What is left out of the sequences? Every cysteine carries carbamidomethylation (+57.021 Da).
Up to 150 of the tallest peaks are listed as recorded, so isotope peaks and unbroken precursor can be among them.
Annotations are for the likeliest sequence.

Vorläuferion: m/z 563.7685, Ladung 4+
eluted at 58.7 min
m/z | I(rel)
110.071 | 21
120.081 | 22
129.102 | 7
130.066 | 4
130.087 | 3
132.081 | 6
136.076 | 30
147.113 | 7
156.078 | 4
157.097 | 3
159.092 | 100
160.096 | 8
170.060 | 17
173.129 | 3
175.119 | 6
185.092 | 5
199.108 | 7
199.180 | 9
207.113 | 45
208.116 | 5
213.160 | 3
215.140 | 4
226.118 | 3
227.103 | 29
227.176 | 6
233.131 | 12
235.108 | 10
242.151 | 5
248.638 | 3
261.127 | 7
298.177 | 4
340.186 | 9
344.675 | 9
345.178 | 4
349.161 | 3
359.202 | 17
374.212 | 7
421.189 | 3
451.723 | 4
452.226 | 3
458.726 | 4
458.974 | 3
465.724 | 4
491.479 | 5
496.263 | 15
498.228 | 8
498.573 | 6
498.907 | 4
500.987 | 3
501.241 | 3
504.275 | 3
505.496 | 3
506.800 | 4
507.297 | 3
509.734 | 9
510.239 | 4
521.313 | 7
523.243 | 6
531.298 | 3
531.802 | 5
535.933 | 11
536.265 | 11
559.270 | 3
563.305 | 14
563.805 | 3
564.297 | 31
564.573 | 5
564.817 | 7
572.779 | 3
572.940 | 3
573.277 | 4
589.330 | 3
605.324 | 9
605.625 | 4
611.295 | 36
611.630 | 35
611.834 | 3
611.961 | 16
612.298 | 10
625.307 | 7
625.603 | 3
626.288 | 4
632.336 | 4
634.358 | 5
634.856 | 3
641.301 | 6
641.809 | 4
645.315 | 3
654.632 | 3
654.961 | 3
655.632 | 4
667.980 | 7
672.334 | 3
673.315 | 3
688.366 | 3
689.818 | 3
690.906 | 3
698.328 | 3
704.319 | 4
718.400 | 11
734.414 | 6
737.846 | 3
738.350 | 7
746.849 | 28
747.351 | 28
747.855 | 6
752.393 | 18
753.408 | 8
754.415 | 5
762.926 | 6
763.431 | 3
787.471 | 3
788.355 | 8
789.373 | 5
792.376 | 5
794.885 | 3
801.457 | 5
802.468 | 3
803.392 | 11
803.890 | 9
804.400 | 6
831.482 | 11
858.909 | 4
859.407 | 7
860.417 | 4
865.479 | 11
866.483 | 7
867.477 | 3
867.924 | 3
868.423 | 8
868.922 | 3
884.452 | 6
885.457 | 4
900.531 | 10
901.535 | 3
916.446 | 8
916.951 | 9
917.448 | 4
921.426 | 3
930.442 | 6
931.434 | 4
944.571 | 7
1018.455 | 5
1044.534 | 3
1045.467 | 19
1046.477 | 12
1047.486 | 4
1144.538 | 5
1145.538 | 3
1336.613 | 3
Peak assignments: y1 +R (175.12) | y3 +PS (359.20) | y4 +H (496.26) | y4^2 (248.64) | y5 +E (625.31) | y7 +AY (859.41) | y8 +A (930.44) | y8^2 (465.72) | y9 +D (1045.47) | y9^2 (523.24) | y9^3 (349.16) | y10 +V (1144.54) | y10^2 (572.78) | y11^2 +H (641.30) | y12^2 +N (698.33) | y13^2 +P (746.85) | y13^3 (498.23) | y14^2 +L (803.39) | y14^3 (535.93) | y15^2 +E (867.92) | y16^2 +P (916.45) | y16^3 (611.30) | y16^4 (458.73) | y17^3 +W (673.32) | b2 +SF (235.11) | b3 +W (421.19) | y12-NH3^2 (689.82) | y13-H2O^2 (737.85) | y14-NH3^2 (794.89) | y15-H2O^2 (858.91) | a2 (207.11) | p-H2O^4 (559.27) | int(PS-CO) (157.10) | int(PS) (185.09) | int(PE-CO) (199.11) | int(PE) (227.10) | int(PEL) (340.19) | immonium H (110.07) | immonium F (120.08) | immonium Y (136.08) | immonium W (159.09) | immonium W isotope (160.10) | a2 isotope (208.12) | y16^4 isotope (458.97) | y14^3 isotope (536.27) | y16^3 isotope (611.63) | y16^3 2nd isotope (611.96) | y16^3 3rd isotope (612.30) | y11^2 isotope (641.81) | y13^2 isotope (747.35) | y13^2 2nd isotope (747.86) | y14^2 isotope (803.89) | y7 isotope (860.42) | y16^2 isotope (916.95) | y16^2 2nd isotope (917.45) | y9 isotope (1046.48) | y9 2nd isotope (1047.49) | y10 isotope (1145.54)
Top hit: SFWPELPNHVDAAYEHPSR
ID confidence: 0.99
Monoisotopic mass: 2251.0447 Da; Precursor error: +0.1 ppm; Bond coverage: 15 of 18; From protein: Collagenase 3 (Mmp13, P33435); Location: 326-344; Residues whose order the peaks leave open: S1-F2, A13-Y14, P17-S18

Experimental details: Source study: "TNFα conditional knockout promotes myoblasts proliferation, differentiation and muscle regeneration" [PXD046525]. The sample comes from Mus musculus. The sample: material: primary myoblasts; genotype: floxed control (Tnf flox); time: 2 days differentiation; extract: cytoplasmic protein fraction. Digestion: trypsin. Tandem mass spectra were obtained on Orbitrap Exploris 480 by means of HCD fragmentation.